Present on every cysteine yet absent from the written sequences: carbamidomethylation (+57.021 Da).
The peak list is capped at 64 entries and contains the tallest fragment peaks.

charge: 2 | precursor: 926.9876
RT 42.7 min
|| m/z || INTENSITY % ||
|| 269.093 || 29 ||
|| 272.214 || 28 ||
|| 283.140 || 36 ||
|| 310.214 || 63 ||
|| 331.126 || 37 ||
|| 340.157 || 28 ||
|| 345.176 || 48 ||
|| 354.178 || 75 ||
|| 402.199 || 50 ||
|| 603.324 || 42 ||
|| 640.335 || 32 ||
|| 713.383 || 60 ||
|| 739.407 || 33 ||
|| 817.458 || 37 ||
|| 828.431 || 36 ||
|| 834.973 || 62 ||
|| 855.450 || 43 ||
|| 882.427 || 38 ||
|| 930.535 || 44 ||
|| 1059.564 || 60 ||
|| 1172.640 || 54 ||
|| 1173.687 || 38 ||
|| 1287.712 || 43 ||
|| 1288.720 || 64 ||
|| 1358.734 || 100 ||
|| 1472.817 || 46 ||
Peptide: SQDVLAVAAAVAQAVGGPAAS [leaning, 75%]; or something unlisted [doubtful, 25%]
Peak annotations:
int(GGPA)	283.140
b3+	331.126
y4+	345.176
y5+	402.199
b7+	713.383
y10+	828.431
b9+	855.450

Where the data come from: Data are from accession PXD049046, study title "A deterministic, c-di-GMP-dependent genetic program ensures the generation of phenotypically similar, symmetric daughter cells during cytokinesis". The material is from Myxococcus xanthus. Sample details: material: cells; treatment: biotin 100 µM and cephalexin 35 µg/ml; time: 4 h; medium: 1% CTT liquid medium; extract: streptavidin enrichment of biotinylated proteins, on-bead tryptic digest. The protease here was trypsin. The fragmentation method was HCD, and the measurements were made on Orbitrap Exploris 480.